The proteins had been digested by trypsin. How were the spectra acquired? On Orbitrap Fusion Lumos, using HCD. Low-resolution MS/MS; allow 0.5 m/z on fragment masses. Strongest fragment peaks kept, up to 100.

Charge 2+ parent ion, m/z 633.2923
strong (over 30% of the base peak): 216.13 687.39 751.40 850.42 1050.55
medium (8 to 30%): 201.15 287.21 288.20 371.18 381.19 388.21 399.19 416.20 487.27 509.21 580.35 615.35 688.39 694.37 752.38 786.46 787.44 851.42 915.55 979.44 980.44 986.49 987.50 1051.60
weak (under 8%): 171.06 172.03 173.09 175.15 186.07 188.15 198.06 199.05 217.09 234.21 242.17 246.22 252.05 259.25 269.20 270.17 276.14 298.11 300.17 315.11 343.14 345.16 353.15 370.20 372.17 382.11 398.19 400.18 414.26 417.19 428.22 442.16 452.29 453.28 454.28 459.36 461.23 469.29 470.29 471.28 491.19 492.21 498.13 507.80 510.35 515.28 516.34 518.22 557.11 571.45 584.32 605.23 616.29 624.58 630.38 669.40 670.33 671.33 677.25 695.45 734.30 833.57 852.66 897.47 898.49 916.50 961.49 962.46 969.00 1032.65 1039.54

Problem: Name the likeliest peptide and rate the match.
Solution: TNAEVGNAQM[Oxidation]SK
Probability correct: 0.99

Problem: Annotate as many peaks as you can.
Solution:
mz,ion
234.21,y2
381.19,y3
509.21,y4
580.35,y5
694.37,y6
751.40,y7
850.42,y8
979.44,y9
1050.55,y10
216.13,b2
287.21,b3
416.20,b4
515.28,b5
492.21,y4-NH3
734.30,y7-NH3
961.49,y9-H2O
198.06,b2-H2O
199.05,b2-NH3
269.20,b3-H2O
398.19,b4-H2O
399.19,b4-NH3
669.40,b7-NH3
188.15,a2
259.25,a3
388.21,a4
487.27,a5
382.11,y3 M+1
400.18,b4-NH3 M+1
417.19,b4 M+1
510.35,y4 M+1
695.45,y6 M+1
752.38,y7 M+1
851.42,y8 M+1
980.44,y9 M+1
1051.60,y10 M+1

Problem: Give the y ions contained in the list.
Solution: y2, y3, y4, y5, y6, y7, y8, y9 and y10.

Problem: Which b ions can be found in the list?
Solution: b2, b3, b4 and b5.

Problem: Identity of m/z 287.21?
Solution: Ion: b3. m/z: 287.21. Corresponds to the first 3 residues (TNA), charge 1+.